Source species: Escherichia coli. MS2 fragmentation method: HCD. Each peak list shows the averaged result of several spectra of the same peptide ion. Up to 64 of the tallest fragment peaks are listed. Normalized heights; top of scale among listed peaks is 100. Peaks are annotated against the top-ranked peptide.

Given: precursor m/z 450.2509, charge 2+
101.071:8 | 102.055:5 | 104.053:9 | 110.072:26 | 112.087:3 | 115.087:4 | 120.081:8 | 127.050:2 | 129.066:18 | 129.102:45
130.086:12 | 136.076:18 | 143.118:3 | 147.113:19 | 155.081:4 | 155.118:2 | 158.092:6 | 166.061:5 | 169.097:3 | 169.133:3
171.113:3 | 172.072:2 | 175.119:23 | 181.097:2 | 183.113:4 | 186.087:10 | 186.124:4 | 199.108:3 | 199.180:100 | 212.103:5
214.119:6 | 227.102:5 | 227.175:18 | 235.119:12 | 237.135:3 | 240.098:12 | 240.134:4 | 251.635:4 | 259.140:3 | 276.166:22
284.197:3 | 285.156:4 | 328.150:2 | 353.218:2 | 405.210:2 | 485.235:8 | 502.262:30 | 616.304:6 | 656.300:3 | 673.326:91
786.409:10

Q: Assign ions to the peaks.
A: 175.119 y1 +R, 276.166 y2 +T, 405.210 y3 +E, 502.262 y4 +P, 251.635 y4(2+), 616.304 y5 +N, 673.326 y6 +G, 786.409 y7 +I, 227.175 b2 +LI, 284.197 b3 +G, 158.092 y1-NH3, 259.140 y2-NH3, 485.235 y4-NH3, 656.300 y6-NH3, 199.180 a2, 143.118 IG-CO internal, 171.113 IG internal, 172.072 GN internal, 199.108 PE-CO internal, 212.103 NP internal, 227.102 PE internal, 285.156 IGN internal, 328.150 PET internal, 102.055 imm. E, 112.087 imm. R-NH3

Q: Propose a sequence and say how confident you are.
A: LIGNPETR
Reliability: confident, 99%
Lower-ranked matches: n/a

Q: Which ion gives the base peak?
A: At m/z 199.180: a2, corresponding to the first 2 residues (LI), charge 1+, minus CO.

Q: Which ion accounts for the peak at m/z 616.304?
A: Ion y5 is the peak at m/z 616.304: the last 5 residues (NPETR), charge 1+.

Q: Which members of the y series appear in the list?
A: y1, y2, y3, y4, y5, y6 and y7.